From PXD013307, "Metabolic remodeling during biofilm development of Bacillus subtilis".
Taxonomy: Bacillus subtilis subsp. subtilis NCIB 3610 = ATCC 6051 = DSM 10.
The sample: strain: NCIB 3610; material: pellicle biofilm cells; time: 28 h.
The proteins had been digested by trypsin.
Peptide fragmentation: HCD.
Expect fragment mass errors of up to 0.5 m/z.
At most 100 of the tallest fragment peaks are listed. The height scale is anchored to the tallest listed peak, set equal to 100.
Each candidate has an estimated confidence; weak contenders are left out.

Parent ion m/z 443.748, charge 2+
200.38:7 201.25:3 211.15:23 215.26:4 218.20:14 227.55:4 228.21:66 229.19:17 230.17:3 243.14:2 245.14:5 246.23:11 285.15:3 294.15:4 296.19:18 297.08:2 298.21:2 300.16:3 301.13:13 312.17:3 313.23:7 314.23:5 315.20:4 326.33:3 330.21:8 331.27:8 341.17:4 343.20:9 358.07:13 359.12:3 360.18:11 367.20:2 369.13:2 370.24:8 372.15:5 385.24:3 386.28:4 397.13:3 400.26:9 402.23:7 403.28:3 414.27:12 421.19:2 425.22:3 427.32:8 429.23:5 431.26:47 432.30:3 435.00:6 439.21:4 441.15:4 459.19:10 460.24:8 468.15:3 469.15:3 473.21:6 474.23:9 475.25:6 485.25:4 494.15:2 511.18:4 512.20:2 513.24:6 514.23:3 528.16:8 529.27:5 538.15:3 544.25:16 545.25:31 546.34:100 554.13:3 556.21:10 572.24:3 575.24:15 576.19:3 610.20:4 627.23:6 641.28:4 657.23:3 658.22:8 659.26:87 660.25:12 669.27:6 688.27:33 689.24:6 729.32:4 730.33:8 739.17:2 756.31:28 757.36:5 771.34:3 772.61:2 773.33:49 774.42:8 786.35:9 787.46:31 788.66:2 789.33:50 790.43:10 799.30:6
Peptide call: PTIDEIAK
ID confidence: fairly confident
Modifications: none
Molecular formula: C39H67N9O14
Calculated monoisotopic mass: 885.4807 Da
Share of listed intensity explained: 16%
Bond coverage: 6 of 7
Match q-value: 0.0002
Protein match: NTD biosynthesis operon regulator NtdR (ntdR, O07567)
Residues whose order the peaks leave open: A7-K8
Peak annotations:
218.20  y2+
294.15  b3-H2O+
312.17  b3+
460.24  y4+
538.15  b5-H2O+
556.21  b5+
575.24  y5+
576.19  y5+ isotope
669.27  b6+
688.27  y6+
689.24  y6+ isotope
771.34  y7-H2O+
789.33  y7+
790.43  y7+ isotope